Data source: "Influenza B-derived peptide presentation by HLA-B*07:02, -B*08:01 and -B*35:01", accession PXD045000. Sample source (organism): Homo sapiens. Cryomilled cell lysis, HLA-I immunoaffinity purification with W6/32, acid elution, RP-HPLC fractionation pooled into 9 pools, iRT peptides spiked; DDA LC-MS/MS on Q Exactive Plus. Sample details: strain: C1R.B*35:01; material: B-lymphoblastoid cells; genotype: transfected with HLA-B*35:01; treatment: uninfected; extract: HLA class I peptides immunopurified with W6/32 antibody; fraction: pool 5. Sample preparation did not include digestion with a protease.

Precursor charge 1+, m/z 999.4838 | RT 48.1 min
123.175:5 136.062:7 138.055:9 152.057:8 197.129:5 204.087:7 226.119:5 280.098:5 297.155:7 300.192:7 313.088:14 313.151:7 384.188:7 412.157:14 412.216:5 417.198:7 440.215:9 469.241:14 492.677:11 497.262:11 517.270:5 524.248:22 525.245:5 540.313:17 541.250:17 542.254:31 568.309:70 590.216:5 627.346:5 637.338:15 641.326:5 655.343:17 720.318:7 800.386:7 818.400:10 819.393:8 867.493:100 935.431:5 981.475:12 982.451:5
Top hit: SPQASALYY (prob. 99%)
Modified residues: none
Molecular formula: C46H66N10O15
Share of listed intensity explained: 39%
Cleavages seen: 5 of 8
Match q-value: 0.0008
Protein match: Fanconi anemia group D2 protein (FANCD2, Q9BXW9)
Peak labels:
* 313.151 = b3
* 384.188 = b4
* 542.254 = b6
* 655.343 = b7
* 818.400 = b8
* 524.248 = b6-H2O
* 637.338 = b7-H2O
* 627.346 = a7
* 981.475 = precursor-H2O
* 982.451 = precursor-NH3
* 297.155 = int. PQA
* 568.309 = int. PQASAL